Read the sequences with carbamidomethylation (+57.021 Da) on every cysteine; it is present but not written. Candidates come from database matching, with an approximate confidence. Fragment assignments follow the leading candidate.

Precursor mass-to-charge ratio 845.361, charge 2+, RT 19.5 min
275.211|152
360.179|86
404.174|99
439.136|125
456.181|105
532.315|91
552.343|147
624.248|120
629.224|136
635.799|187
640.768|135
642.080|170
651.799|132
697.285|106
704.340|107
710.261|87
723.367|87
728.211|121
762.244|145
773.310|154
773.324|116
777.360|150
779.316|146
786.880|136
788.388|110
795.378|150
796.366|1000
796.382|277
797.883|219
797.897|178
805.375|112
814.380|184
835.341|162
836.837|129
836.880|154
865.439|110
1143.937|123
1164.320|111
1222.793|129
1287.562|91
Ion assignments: y(2) (275.211), b(3) (439.136), b(4)-H3PO4 (456.181), y(5) (532.315), b(6) (710.261), precursor-H3PO4^2 (796.366), precursor-NH3^2 (836.837), y(8) (865.439)
Hits:
1) RDS[+79.9663]DGVDGFEAEGKK [0.90]
PTMs: phosphorylation on S3
Monoisotopic mass: 1688.7043 Da
Bonds covered: 5 of 14
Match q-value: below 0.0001
Protein match: Zinc finger RNA-binding protein (ZFR, Q96KR1)
Taxon: Homo sapiens
Observed mass: 1688.707 Da
Residues whose order the peaks leave open: R1-S3, D4-V6, G8-E10, A11-G13

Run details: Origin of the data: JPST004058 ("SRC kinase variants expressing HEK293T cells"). Sample source (organism): Homo sapiens. Sample details: strain: HEK293T; material: cell lysate; extract: TiO2 phosphopeptide enrichment. enzyme=trypsin.